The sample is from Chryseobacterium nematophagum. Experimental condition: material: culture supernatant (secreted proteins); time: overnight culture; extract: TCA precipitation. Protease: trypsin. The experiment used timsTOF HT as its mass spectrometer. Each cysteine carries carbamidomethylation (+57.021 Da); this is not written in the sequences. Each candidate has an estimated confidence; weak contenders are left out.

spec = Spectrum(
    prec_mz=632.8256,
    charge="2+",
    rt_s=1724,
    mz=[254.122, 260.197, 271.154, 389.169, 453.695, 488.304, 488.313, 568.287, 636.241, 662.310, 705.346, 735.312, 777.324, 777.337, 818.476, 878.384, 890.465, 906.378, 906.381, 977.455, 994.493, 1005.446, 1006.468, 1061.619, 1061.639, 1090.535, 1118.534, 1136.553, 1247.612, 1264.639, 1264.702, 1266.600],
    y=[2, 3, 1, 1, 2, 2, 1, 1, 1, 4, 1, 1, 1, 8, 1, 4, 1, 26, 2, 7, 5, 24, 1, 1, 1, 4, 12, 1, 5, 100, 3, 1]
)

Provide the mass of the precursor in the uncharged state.
Mass (neutral) 1263.637 Da, computed as (m/z − 1.00728) × 2.

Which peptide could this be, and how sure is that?
#1 NRPYMDEVLK	secure, 99%

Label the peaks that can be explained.
mz,ion
254.12,b2-NH3
260.20,y2
271.15,b2
389.17,b6++
453.70,b7++
488.30,y4
662.31,b5
777.34,b6
878.38,a7
906.38,b7
977.46,y8-NH3
994.49,y8
1005.45,b8
1090.54,a9
1118.53,b9
1264.64,precursor

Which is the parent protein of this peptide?
RHS repeat-associated core domain-containing protein (D1632_12645, A0A3M7L6U1), residues 48 to 57.

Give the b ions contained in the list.
b2, b5, b6, b7, b8 and b9.

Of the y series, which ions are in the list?
y2, y4 and y8.